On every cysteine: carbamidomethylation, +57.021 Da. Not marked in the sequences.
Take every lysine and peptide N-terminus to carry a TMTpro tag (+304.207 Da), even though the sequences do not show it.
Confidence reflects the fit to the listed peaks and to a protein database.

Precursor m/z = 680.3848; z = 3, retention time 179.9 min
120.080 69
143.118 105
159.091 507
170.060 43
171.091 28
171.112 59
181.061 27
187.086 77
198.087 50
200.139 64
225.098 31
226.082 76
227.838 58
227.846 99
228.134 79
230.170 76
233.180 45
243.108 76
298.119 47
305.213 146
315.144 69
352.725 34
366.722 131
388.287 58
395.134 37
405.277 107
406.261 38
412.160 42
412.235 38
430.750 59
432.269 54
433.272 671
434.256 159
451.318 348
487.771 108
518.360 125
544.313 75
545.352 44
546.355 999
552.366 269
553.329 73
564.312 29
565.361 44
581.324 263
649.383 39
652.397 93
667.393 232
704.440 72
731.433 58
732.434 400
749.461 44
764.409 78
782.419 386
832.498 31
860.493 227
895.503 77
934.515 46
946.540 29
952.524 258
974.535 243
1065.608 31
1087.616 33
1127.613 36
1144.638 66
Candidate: QIWQNLGLDDTK
Chance of being right: 99%
Formula: C79[13C]14H149N19[15N]4O27; Mass error: -0.9 ppm; Source protein: Alanine--tRNA ligase, cytoplasmic (AARS1, P49588); Protein's organism: Homo sapiens; Precursor neutral mass: 2038.133 Da; Order taken from the database: none
Identified fragments: {"internal-LG-CO": 143.118, "W immonium": 159.091, "internal-LG": 171.112, "internal-NL-CO": 200.139, "internal-NL": 228.134, "internal-QN": 243.108, "whole tag": 305.213, "internal-WQ": 315.144, "a1": 405.277, "b1": 433.272, "y1": 451.318, "a2": 518.360, "b2": 546.355, "y2": 552.366, "y8-H2O(2+)": 581.324, "y3-H2O": 649.383, "y3": 667.393, "a3": 704.440, "b3": 732.434, "y4-H2O": 764.409, "y4": 782.419, "a4": 832.498, "b4": 860.493, "y5": 895.503, "y6-H2O": 934.515, "a5": 946.540, "y6": 952.524, "b5": 974.535, "y7": 1065.608, "b6": 1087.616, "b7-NH3": 1127.613, "b7": 1144.638}

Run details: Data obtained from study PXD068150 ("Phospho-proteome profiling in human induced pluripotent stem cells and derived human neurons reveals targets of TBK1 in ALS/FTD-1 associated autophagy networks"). Material from Homo sapiens was analysed. Sample details: method: TMTpro 18-plex, Orbitrap HCD MS2. Digest: trypsin. MS/MS fragmentation: HCD.